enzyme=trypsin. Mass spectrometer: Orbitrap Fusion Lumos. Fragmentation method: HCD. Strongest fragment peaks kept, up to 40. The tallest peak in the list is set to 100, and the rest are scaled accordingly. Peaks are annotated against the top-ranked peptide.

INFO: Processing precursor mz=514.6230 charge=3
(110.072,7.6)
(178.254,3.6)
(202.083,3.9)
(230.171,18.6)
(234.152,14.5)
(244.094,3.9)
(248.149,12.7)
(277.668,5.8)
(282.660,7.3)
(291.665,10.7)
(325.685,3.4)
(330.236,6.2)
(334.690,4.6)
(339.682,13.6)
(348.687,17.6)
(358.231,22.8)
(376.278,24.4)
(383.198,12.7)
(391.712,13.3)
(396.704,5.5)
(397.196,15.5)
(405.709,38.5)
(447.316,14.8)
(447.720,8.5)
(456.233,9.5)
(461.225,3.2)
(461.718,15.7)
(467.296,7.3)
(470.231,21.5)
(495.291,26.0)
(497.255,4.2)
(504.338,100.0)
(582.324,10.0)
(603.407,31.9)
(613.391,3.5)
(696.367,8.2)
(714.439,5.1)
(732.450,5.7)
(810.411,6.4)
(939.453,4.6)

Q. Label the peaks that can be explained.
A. 376.278 (y1 +K(tmt)), 447.316 (y2 +A), 504.338 (y3 +G), 603.407 (y4 +V), 732.450 (y5 +E), 358.231 (b1 +(tmt)-Q), 495.291 (b2 +H), 248.149 (b2^2), 582.324 (b3 +S), 291.665 (b3^2), 696.367 (b4 +N), 348.687 (b4^2), 810.411 (b5 +N), 405.709 (b5^2), 939.453 (b6 +E), 470.231 (b6^2), 714.439 (y5-H2O), 282.660 (b3-H2O^2), 339.682 (b4-H2O^2), 396.704 (b5-H2O^2), 397.196 (b5-NH3^2), 461.225 (b6-H2O^2), 461.718 (b6-NH3^2), 330.236 (a1), 467.296 (a2), 202.083 (SN internal), 244.094 (NE internal), 110.072 (Imm-H), 230.171 (intact tag)

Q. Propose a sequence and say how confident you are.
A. (tmt)-QHSNNEVGAK(tmt) (0.99)

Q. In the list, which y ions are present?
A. y1, y2, y3, y4 and y5.